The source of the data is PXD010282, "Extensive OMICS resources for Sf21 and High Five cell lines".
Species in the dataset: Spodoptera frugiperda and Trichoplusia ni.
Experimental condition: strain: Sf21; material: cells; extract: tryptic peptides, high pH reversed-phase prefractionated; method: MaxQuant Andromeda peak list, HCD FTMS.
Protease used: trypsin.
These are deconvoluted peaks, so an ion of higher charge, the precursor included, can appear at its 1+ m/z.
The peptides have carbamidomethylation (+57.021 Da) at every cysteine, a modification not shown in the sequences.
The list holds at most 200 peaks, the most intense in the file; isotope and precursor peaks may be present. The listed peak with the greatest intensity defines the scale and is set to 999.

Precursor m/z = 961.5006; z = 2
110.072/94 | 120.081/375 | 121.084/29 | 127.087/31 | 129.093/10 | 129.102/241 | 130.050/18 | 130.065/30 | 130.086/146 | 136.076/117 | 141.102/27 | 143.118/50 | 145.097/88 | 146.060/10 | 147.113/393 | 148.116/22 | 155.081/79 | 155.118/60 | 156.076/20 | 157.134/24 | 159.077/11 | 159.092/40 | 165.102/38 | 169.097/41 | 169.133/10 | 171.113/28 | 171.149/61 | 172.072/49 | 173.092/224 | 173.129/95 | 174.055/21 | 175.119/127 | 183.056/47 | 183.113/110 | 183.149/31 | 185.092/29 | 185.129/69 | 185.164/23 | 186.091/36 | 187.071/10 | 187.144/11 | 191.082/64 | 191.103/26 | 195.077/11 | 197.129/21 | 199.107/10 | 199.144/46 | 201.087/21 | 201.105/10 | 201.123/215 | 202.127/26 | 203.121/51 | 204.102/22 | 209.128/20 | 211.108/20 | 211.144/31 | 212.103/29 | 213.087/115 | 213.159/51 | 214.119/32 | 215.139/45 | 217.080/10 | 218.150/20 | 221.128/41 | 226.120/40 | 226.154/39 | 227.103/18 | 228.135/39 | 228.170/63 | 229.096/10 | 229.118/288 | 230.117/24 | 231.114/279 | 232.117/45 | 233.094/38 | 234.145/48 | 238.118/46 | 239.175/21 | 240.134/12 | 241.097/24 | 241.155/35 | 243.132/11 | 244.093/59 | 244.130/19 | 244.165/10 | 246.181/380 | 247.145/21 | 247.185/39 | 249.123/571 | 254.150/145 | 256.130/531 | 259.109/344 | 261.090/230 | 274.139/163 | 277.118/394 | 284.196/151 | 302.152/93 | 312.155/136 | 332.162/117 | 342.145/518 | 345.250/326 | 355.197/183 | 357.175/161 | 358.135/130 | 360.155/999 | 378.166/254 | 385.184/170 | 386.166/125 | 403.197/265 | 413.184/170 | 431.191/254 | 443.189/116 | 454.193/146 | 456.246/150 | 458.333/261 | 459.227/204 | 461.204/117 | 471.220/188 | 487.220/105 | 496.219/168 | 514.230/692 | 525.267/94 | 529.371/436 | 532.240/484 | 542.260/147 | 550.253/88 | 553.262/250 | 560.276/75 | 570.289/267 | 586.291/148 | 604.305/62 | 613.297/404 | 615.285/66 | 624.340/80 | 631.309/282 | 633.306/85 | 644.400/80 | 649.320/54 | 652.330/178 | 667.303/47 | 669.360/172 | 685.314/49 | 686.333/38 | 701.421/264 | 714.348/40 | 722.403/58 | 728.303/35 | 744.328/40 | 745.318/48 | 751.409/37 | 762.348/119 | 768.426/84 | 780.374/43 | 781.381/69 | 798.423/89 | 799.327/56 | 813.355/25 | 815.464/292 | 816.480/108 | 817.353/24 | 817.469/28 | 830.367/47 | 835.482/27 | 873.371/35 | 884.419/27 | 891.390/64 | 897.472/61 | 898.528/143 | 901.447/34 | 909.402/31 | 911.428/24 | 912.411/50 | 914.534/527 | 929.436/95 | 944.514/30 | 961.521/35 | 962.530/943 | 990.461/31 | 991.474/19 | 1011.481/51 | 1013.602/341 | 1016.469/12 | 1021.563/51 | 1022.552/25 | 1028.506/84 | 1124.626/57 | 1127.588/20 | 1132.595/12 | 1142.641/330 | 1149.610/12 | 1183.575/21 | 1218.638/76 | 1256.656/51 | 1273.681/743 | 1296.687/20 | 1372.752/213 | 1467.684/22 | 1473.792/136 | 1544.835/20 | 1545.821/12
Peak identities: 147.113: y1 +K, 246.181: y2 +V, 345.250: y3 +V, 458.333: y4 +L, 529.371: y5 +A, 644.400: y6 +D, 701.421: y7 +G, 815.464: y8 +N, 914.534: y9 +V, 1013.602: y10 +V, 1142.641: y11 +E, 1273.681: y12 +M, 1372.752: y13 +V, 1473.792: y14 +T, 1544.835: y15 +A, 277.118: b2 +EF, 378.166: b3 +T, 550.253: b5 +AT, 649.320: b6 +V, 909.402: b8 +ME, 129.102: y1-H2O, 130.086: y1-NH3, 228.170: y2-H2O, 1124.626: y11-H2O, 1256.656: y12-NH3, 259.109: b2-H2O, 360.155: b3-H2O, 431.191: b4-H2O, 532.240: b5-H2O, 631.309: b6-H2O, 762.348: b7-H2O, 891.390: b8-H2O, 990.461: b9-H2O, 249.123: a2, 145.097: internal TA-CO, 155.081: internal TA-H2O, 157.134: internal AL-CO, 159.077: internal DA-CO, 171.149: internal VV-CO, 172.072: internal NG, 173.092: internal TA, 173.129: internal TV-CO, 183.113: internal TV-H2O, 185.129: internal AL, 185.164: internal LV-CO, 187.071: internal DA, 199.144: internal VV, 201.123: internal TV, 203.121: internal VM-CO, 211.108: internal EV-H2O, 213.159: internal LV, 214.119: internal VN, 229.118: internal EV, 231.114: internal VM, 233.094: internal ME-CO, 244.093: internal GDA, 256.130: internal TAT-H2O, 261.090: internal ME, 274.139: internal TAT, 284.196: internal ALV, 332.162: internal TVM, 357.175: internal GDAL, 358.135: internal NGDA, 386.166: internal VNGD, 459.227: internal VMEV, 461.204: internal TVME, 120.081: F immonium, 121.084: F immonium 13C, 148.116: y1 13C, 202.127: internal TV 13C, 232.117: internal VM 13C, 247.185: y2 13C
Interpretation: EFTATVMEVVNGDALVVK
Reliability: 99%
Modified residues: none | Molecular formula: C85H140N20O28S | Monoisotopic mass: 1920.9867 Da | Precursor mass error: -0.0 ppm | Matched intensity: 58% | Cleavages seen: 16 of 17 | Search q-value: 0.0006 | Neutral mass: 1920.987 Da | Order not shown by the fragments: E1-F2